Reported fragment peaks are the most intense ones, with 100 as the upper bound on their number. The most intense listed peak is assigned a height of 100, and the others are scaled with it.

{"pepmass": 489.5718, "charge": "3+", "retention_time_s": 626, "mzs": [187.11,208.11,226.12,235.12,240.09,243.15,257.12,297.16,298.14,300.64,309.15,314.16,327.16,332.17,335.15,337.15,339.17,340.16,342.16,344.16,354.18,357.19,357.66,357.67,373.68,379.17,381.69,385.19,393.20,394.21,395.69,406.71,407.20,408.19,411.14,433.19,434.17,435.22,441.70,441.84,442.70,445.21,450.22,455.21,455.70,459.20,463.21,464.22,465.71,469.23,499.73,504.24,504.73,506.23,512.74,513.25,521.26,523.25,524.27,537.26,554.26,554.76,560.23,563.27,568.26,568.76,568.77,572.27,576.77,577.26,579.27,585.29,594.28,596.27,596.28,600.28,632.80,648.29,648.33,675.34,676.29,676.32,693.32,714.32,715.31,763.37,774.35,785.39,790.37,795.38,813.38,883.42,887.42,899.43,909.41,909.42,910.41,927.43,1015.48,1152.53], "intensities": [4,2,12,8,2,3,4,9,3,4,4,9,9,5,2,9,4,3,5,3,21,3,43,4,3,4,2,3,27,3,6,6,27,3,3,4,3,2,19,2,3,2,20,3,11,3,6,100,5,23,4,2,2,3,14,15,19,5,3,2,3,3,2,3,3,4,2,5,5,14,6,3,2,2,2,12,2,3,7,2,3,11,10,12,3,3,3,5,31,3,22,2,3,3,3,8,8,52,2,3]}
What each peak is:
- y2, 187.11
- b4-H2O++, 226.12
- b2, 235.12
- QQ internal, 257.12
- y3-H2O, 297.16
- y3-NH3, 298.14
- b5++, 300.64
- b3-H2O, 314.16
- b3, 332.17
- NPQ internal, 340.16
- PQQ internal, 354.18
- b6++, 357.66
- b7++, 407.20
- b8-H2O++, 455.21
- b8-NH3++, 455.70
- PPHM internal, 463.21
- b8++, 464.22
- b4, 469.23
- b9++, 512.74
- b9++ 13C, 513.25
- y5-NH3, 523.25
- y10++, 568.26
- y10++ 13C, 568.76
- b10++, 576.77
- PHMNV internal, 579.27
- b5, 600.28
- PPHMNV internal, 676.32
- PHMNVN internal, 693.32
- b6, 714.32
- a7, 785.39
- b7-H2O, 795.38
- b7, 813.38
- a8, 899.43
- b8-H2O, 909.42
- b8-NH3, 910.41
- b8, 927.43
- b10, 1152.53
Proposed sequence: HPPHMNVNPQQPA
Confidence: 99%
Other candidates: none
Calculated monoisotopic mass: 1465.6885 Da | Error: +3.5 ppm | Share of listed intensity explained: 61% | Cleavages seen: 10 of 12 | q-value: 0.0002 | Species: Mus musculus | Measured neutral mass: 1465.694 Da | Residues the ladder does not order: H1-P2, P12-A13

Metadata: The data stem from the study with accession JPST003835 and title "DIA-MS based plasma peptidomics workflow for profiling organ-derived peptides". Source organism: Mus musculus. The sample: material: cerebellum; extract: endogenous peptide extract. Enzyme: none (no digestion step). Acquisition was done on timsTOF HT.